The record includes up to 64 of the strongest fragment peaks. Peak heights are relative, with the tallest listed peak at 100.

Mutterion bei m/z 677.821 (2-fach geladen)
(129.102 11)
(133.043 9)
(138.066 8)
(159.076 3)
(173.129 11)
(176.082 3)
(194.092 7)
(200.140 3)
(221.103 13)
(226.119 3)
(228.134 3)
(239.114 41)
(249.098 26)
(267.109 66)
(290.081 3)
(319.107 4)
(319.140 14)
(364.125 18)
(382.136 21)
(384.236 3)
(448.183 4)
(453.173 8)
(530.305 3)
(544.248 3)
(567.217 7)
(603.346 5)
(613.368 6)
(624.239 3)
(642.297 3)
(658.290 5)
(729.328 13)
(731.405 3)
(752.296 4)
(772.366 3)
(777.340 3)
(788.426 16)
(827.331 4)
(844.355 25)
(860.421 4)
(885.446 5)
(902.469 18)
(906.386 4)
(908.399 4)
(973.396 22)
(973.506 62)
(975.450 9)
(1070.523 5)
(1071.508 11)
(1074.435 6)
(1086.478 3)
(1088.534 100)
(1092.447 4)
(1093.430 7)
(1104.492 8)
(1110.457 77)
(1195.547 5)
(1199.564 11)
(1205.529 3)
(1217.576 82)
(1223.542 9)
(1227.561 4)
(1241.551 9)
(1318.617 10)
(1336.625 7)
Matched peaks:
* 603.346 = y5
* 731.405 = y6 +Q
* 788.426 = y7 +G
* 902.469 = y8 +N
* 973.506 = y9 +A
* 1088.534 = y10 +D
* 1217.576 = y11 +E
* 267.109 = b2 +HE
* 382.136 = b3 +D
* 453.173 = b4 +A
* 567.217 = b5 +N
* 624.239 = b6 +G
* 752.296 = b7 +Q
* 908.399 = b8 +R
* 1110.457 = b10 +SD
* 1223.542 = b11 +I
* 885.446 = y8-NH3
* 1070.523 = y10-H2O
* 1071.508 = y10-NH3
* 1199.564 = y11-H2O
* 249.098 = b2-H2O
* 364.125 = b3-H2O
* 1092.447 = b10-H2O
* 1093.430 = b10-NH3
* 1205.529 = b11-H2O
* 239.114 = a2
* 1195.547 = a11
Assignment: HEDANGQRSDIL - 99%
Chemical formula: C54H87N19O22 | Monoisotopic mass: 1353.6273 Da | Explained intensity: 71% | Bond coverage: 10 of 11 | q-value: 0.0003 | Source protein: Endoplasmic reticulum lectin 1 (CELE_Y105E8A.2, Q9NF22) | Position in protein: 374-385 | Species: Caenorhabditis elegans | Observed mass: 1353.627 Da

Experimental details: Taxonomy: Caenorhabditis elegans. Conditions of this sample: strain: syp-4::ha(ie29); gfp::cosa-1(meIs8); genotype: HA-tagged SYP-4, GFP-tagged COSA-1; material: meiotic nuclei from germline; time: young adult (48 hours after L1); medium: peptone-enriched nematode growth medium with E. coli OP50; treatment: bait: anti-HA antibody (SYP-4::HA); extract: anti-HA immunoprecipitation, in-gel digestion. The digestion used chymotrypsin.